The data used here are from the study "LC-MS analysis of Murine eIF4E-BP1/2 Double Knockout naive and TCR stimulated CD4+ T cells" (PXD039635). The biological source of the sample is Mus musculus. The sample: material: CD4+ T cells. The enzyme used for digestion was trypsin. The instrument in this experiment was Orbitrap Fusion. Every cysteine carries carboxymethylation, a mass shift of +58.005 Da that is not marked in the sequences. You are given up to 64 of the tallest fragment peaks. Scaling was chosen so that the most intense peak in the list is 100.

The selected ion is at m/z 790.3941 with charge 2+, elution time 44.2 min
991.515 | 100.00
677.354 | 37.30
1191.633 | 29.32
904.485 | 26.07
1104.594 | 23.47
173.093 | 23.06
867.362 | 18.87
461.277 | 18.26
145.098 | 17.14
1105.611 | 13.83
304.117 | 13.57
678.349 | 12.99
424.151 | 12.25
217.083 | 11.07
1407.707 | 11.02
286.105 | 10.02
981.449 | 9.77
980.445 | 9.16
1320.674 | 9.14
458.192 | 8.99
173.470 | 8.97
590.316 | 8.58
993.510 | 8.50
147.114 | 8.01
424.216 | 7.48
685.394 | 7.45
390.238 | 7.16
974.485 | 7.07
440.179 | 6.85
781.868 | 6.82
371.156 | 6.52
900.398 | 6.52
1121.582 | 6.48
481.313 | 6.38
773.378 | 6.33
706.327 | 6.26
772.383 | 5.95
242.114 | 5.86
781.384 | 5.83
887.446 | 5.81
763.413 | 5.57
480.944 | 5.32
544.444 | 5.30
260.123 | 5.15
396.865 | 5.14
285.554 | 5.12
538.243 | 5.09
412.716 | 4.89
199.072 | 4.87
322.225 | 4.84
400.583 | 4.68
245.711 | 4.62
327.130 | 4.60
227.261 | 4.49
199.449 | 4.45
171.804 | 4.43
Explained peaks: y1 +K at 147.11; y4 +GSV at 390.24; y5 +A at 461.28; y6 +E at 590.32; y7 +S at 677.35; y9 +NL at 904.49; y10 +S at 991.52; y11 +I at 1104.59; y12 +S at 1191.63; y13 +E at 1320.67; y14 +S at 1407.71; b2 +TA at 173.09; b3 +S at 260.12; y9-17 at 887.45; y10-17 at 974.49; b3-18 at 242.11; b4-18 at 371.16; b5-18 at 458.19; a2 at 145.10; parent-18^2 at 781.38; SE-18 internal at 199.07; SE internal at 217.08; SES-18 internal at 286.11; SES internal at 304.12
Peptide: TASESISNLSEAGSVK
Match probability: 99%
Also possible: none found
Mods: none
Calculated mass: 1578.7737 Da
Mass error: -0.0 ppm
From protein: CAP-Gly domain-containing linker protein 1 (Clip1, Q922J3)
Residues: 190-205
Taxon: Mus musculus
Precursor neutral mass: 1578.774 Da